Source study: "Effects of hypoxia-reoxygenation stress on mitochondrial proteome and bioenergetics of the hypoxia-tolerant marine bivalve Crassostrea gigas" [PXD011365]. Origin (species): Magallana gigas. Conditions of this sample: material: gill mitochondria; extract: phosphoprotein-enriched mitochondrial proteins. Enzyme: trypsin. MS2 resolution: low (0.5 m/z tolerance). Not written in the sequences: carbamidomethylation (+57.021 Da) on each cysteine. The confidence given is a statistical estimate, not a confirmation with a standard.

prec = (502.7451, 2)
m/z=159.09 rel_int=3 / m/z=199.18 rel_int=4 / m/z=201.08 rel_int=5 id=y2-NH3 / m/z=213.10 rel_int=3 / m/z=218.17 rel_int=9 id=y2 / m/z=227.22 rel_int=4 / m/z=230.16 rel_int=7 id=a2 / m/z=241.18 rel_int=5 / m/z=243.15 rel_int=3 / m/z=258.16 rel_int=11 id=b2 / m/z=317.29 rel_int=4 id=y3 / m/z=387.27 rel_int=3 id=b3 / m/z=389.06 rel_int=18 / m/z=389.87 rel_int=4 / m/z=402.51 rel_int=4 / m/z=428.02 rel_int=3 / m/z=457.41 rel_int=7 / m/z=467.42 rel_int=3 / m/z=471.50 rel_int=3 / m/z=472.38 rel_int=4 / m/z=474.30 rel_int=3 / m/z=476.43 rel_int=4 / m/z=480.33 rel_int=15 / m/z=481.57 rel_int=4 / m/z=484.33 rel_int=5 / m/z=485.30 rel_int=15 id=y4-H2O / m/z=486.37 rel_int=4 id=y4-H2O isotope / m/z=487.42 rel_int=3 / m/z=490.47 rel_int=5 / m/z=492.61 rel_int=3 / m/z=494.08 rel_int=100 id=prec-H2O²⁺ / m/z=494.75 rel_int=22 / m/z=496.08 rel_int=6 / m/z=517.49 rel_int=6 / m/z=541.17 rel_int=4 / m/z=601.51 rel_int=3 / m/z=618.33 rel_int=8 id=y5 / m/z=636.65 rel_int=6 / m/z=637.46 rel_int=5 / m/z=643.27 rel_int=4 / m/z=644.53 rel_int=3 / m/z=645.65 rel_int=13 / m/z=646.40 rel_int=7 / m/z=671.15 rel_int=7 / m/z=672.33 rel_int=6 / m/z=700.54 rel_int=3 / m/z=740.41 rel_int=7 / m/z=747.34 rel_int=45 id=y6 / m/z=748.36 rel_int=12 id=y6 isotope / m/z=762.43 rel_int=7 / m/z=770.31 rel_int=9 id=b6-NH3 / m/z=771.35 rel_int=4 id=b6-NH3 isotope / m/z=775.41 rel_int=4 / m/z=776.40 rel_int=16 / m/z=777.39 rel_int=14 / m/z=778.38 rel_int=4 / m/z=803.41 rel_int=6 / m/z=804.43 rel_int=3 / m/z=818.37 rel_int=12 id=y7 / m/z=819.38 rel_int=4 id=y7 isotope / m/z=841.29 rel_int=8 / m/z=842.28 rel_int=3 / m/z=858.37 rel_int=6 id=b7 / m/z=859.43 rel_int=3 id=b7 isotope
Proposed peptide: WAEDWVAK (prob. 99%)
Monoisotopic mass: 1003.4763 Da | Intensity explained: 48% | Organism: Magallana gigas | Neutral mass: 1003.476 Da | Residues the ladder does not order: D4-W5